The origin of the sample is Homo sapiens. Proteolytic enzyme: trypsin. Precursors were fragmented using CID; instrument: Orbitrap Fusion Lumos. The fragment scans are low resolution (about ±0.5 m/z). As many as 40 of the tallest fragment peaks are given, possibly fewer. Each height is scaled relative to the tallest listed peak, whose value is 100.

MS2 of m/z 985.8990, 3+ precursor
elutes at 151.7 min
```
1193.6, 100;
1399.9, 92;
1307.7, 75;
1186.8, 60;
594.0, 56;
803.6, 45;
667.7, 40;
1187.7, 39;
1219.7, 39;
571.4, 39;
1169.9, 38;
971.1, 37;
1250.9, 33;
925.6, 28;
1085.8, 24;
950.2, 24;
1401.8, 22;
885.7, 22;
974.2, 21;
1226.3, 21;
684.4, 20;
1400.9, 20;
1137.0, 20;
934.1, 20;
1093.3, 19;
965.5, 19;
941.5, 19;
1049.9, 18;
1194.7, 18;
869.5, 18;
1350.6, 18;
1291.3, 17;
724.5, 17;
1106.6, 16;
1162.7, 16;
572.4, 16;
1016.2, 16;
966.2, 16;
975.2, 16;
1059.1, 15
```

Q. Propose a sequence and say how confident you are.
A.
* [+229.1629]-ILDLSSTFLMGTNFPNK[+229.1629]IEK[+229.1629], 99%

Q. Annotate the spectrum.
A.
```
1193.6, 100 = y17^2+;
1399.9, 92 = ?;
1307.7, 75 = ?;
1186.8, 60 = y6;
594.0, 56 = y6^2+;
803.6, 45 = y10^2+;
667.7, 40 = y7^2+;
1187.7, 39 = y6 13C;
1219.7, 39 = b9;
571.4, 39 = b3;
1169.9, 38 = b17^2+;
971.1, 37 = ?;
1250.9, 33 = y18^2+;
925.6, 28 = y12^2+;
1085.8, 24 = ?;
950.2, 24 = ?;
1401.8, 22 = ?;
885.7, 22 = b14^2+;
974.2, 21 = ?;
1226.3, 21 = b18^2+;
684.4, 20 = b4;
1400.9, 20 = ?;
1137.0, 20 = y16^2+;
934.1, 20 = b15^2+;
1093.3, 19 = y15^2+;
965.5, 19 = ?;
941.5, 19 = b7-H2O;
1049.9, 18 = y14^2+;
1194.7, 18 = ?;
869.5, 18 = y11^2+;
1350.6, 18 = b10;
1291.3, 17 = ?;
724.5, 17 = y8^2+;
1106.6, 16 = b8;
1162.7, 16 = ?;
572.4, 16 = b3 13C;
1016.2, 16 = ?;
966.2, 16 = ?;
975.2, 16 = ?;
1059.1, 15 = ?
```